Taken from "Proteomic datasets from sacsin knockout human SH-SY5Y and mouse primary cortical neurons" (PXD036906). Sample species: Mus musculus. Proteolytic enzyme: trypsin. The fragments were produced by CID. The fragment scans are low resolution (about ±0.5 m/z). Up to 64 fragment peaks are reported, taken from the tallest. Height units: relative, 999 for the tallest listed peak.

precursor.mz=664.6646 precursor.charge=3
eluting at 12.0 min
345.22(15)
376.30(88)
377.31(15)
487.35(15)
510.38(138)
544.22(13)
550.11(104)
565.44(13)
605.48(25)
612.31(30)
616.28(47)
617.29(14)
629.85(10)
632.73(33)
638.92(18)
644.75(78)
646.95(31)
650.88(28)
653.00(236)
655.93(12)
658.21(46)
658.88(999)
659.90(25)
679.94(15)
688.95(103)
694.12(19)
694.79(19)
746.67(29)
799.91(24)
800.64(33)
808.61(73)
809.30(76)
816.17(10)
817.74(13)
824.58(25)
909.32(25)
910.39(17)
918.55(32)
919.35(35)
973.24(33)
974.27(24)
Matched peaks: y1 (376.30), y1+i (377.31), y6^2 (510.38), y11^3 (550.11), y3 (605.48), b3 (616.28), b3+i (617.29), parent-H2O^3 (658.88), y9^2 (688.95), y10^2 (746.67), b11-H2O^2 (799.91), y11^2 (824.58)
Best hit: (+229.16)-DRDNQDREENDK(+229.16), 99%
Monoisotopic mass: 1990.9710 Da
Precursor mass error: +0.5 ppm
Share of listed intensity explained: 61%
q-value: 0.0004
Precursor neutral mass: 1990.972 Da
Order not shown by the fragments: N4-D6, R7-E9, N10-D11